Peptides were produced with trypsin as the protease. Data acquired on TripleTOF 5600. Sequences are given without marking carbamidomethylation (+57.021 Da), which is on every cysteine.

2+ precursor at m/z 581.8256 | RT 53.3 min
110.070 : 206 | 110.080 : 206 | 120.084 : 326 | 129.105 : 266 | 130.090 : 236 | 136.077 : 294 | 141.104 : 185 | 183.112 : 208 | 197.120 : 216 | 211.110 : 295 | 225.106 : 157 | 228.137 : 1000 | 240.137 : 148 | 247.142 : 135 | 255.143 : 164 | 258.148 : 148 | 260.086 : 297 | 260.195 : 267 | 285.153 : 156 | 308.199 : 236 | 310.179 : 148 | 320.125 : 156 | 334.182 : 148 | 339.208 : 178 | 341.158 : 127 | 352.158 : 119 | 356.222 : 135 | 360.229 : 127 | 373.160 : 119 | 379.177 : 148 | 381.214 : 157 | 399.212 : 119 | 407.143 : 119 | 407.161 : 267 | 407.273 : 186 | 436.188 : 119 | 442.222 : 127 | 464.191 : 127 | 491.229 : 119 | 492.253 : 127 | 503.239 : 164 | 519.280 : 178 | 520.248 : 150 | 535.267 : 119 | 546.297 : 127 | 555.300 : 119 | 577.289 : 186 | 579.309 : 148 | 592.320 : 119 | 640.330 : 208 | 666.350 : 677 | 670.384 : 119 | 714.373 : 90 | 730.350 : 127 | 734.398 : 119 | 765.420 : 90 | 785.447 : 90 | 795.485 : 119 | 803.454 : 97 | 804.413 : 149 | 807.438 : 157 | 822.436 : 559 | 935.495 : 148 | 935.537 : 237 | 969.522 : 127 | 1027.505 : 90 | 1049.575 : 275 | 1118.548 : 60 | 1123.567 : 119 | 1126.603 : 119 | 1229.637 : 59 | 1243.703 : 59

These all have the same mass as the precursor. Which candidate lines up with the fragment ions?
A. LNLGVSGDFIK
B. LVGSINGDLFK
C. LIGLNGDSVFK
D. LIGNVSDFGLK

A; LNLGVSGDFIK. b and y ions that find a matching peak: 9 for A, 3 for B, 1 for C and 5 for D.

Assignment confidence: almost certain
Annotation: y2 (260.195); y3 (407.273); y5 (579.309); y6 (666.350); y7 (765.420); y8 (822.436); y9 (935.537); y10 (1049.575); b2 (228.137); y1-H2O (129.105); y8-H2O (804.413); b2-NH3 (211.110); b4-NH3 (381.214); GDF internal (320.125); SGDF internal (407.161); immonium F (120.084)